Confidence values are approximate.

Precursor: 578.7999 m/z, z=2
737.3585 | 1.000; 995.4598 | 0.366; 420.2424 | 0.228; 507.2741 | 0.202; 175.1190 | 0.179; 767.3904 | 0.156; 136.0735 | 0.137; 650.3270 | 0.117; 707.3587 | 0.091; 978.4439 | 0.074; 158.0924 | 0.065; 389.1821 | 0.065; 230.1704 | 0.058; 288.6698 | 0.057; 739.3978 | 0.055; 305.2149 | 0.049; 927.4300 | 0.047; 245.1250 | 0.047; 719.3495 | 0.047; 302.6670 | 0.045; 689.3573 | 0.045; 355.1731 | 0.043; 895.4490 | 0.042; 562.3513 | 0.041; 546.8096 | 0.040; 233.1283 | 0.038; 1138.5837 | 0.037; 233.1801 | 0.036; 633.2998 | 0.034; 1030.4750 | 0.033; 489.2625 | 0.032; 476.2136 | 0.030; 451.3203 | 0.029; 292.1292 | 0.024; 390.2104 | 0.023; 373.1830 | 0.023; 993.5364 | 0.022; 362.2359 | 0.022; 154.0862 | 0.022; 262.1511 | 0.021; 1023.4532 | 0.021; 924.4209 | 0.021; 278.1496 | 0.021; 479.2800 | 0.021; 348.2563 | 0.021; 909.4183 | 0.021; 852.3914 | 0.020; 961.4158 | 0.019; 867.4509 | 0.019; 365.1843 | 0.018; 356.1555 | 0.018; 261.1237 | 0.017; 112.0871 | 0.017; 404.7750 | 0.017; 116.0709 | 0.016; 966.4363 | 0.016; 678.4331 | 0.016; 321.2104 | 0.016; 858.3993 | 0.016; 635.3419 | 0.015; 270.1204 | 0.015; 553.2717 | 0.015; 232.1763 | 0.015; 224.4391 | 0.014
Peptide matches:
- [+304.2071]-DSPYQSR [99%]
Mods: a TMTpro tag on the N-terminus
Elemental formula: C43[13C]7H78N12[15N]2O17
Monoisotopic mass: 1155.5845 Da
Intensity explained: 65%
From protein: Serine/arginine-rich splicing factor 9 (Srsf9, Q9D0B0)
Observed mass: 1155.585 Da
Peak identities: 112.0871 is Imm-R-NH3, 136.0735 is Imm-Y, 158.0924 is y1-NH3, 175.1190 is y1, 233.1283 is internal PY-CO, 245.1250 is y2-NH3, 261.1237 is internal PY, 262.1511 is y2, 292.1292 is internal YQ, 305.2149 is whole tag, 373.1830 is y3-NH3, 389.1821 is internal PYQ, 390.2104 is y3, 420.2424 is b1, 476.2136 is internal SPYQ, 479.2800 is a2, 489.2625 is b2-H2O, 507.2741 is b2, 553.2717 is y4, 633.2998 is y5-NH3, 650.3270 is y5, 719.3495 is y6-H2O, 737.3585 is y6, 739.3978 is a4, 767.3904 is b4, 867.4509 is a5, 895.4490 is b5

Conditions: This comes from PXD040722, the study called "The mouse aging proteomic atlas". The sample derives from Mus musculus. Experimental condition: strain: C57BL/6J; genotype: wild type; mixed in run: ages 6, 15, 24 and 30 months. Proteins were proteolysed with trypsin. Note that the instrument was Orbitrap Fusion Lumos.